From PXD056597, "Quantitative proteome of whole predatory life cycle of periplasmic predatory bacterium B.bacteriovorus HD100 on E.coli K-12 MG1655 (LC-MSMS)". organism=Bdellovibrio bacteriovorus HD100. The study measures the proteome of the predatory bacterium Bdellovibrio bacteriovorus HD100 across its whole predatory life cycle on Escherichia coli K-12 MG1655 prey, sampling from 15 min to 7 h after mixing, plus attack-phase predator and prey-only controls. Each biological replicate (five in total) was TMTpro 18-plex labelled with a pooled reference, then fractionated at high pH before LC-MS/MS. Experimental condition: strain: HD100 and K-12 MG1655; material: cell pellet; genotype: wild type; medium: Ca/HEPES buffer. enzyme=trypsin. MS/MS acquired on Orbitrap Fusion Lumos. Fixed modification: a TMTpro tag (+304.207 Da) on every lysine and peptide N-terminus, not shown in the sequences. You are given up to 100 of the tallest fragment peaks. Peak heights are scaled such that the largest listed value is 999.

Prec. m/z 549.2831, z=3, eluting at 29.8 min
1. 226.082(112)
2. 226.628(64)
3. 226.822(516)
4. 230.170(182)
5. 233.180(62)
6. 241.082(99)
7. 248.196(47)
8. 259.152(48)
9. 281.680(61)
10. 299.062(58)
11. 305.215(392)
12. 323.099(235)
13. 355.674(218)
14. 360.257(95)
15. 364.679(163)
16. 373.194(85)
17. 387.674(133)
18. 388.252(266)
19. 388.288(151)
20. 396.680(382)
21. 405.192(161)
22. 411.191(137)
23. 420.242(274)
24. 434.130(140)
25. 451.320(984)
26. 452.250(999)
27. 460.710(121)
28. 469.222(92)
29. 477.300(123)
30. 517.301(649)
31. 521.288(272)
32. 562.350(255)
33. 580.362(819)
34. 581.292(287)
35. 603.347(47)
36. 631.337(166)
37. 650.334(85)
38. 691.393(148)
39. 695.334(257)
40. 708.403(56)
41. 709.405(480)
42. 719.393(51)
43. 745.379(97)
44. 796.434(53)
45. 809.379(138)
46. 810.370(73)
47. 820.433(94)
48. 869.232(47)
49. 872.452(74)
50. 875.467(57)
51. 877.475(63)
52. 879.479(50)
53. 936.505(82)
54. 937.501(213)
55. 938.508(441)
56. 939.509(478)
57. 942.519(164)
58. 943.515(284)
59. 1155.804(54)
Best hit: M[Oxidation]ENNQEEK, high, 99%
Molecular formula: C55[13C]14H114N14[15N]4O25S
Theoretical neutral mass: 1644.8274 Da
Mass error: +0.0 ppm
Matched intensity: 42%
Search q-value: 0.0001
Species: Bdellovibrio bacteriovorus
Order taken from the database: none
Fragment ions:
y2-18^2+: 281.680
intact tag: 305.215
y1: 451.320
b1: 452.250
y2-18: 562.350
y2: 580.362
b2: 581.292
b3-64: 631.337
y3-18: 691.393
b3: 695.334
y3: 709.405
b4-64: 745.379
b4: 809.379
y4-17: 820.433